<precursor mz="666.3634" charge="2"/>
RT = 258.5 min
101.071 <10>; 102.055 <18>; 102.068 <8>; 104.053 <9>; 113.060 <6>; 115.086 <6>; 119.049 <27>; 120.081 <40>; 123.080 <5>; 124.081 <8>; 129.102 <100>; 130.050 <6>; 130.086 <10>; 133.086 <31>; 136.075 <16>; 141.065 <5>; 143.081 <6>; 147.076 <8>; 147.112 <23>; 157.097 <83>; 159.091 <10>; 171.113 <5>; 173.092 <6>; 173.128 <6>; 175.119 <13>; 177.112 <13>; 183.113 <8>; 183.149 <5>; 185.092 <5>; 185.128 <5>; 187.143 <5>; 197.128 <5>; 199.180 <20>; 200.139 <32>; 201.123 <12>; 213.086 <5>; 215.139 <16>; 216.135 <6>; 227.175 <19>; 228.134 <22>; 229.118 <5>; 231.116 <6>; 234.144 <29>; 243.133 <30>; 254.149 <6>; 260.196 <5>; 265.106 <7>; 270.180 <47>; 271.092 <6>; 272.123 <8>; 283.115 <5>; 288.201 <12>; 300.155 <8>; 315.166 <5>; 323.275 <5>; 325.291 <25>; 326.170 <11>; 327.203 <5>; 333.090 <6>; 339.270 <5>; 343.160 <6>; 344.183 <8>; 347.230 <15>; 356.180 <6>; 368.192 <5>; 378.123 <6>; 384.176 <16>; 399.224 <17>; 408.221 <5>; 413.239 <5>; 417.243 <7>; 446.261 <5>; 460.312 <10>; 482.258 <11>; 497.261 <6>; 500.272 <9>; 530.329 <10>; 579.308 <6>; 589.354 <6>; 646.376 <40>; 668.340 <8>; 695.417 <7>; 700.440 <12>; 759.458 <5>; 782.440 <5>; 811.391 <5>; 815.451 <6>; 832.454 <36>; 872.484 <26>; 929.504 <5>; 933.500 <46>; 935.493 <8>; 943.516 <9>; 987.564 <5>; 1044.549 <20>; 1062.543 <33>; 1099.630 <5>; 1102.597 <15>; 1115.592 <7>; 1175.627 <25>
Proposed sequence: (+43.01)-ILETWGELLSK
Match confidence: 99%
PTMs: carbamylation on the N-terminus | Formula: C61H98N14O19 | Precursor error: -0.8 ppm | Backbone bonds with an ion: 10 of 10 | Protein match: Rab GTPase-activating protein 1 (RABGAP1, Q9Y3P9) | Location: 537-547 | Taxon: Homo sapiens
Assigned peaks: y1 147.112, y2 234.144, y3 347.230, y4 460.312, y5 589.354, y6 646.376, y7 832.454, y8 933.500, y9 1062.543, y10 1175.627, b1 157.097, b2 270.180, b3 399.224, b4 500.272, y1-NH3 130.086, y2-H2O 216.135, y7-NH3^2 408.221, y10-H2O^2 579.308, b4-H2O 482.258, b5-H2O 668.340, a1 129.102, LS-CO internal 173.128, LS-H2O internal 183.113, LL-CO internal 199.180, LS internal 201.123, LE-CO internal 215.139, LL internal 227.175, LE internal 243.133, GEL internal 300.155, LET-H2O internal 326.170, LET internal 344.183, GELL internal 413.239, imm E 102.055, imm W 159.091

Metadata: The sample material stems from Homo sapiens. Digestion: trypsin. Fragmentation = HCD.